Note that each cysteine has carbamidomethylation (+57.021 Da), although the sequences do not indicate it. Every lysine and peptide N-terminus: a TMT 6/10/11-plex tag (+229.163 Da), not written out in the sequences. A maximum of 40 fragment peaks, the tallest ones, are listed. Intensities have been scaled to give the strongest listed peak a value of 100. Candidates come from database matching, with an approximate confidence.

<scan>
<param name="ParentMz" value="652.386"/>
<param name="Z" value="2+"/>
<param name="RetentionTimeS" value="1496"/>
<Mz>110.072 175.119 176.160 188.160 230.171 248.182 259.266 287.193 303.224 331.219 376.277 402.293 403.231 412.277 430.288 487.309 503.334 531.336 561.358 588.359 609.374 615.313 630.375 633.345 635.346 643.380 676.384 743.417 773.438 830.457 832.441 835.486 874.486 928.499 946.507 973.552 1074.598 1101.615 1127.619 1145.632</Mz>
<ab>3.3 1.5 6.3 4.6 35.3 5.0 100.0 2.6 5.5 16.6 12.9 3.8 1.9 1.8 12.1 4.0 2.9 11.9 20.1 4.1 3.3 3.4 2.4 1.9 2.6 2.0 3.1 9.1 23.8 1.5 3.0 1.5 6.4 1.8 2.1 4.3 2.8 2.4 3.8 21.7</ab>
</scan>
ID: TVTPDGQK (firm)
Chemical formula: C51[13C]8H100N12[15N]2O18
Calculated mass: 1302.7549 Da
Intensity explained: 49%
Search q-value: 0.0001
Measured neutral mass: 1302.757 Da
Identified fragments: 230.171 whole tag; 303.224 a1+; 331.219 b1+; 376.277 y1+; 402.293 a2+; 412.277 b2-H2O+; 430.288 b2+; 487.309 y2-NH3+; 531.336 b3+; 561.358 y3+; 643.380 prec-H2O++; 676.384 y4+; 743.417 b5+; 773.438 y5+; 874.486 y6+; 928.499 b7+; 973.552 y7+

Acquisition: Sample species: Bacillus subtilis PY79. Experimental condition: strain: PY79; material: mature spores; extract: high pH reversed-phase peptide fraction; fraction: 3. Digestion of the proteins employed trypsin. Analysis was carried out on Orbitrap Fusion.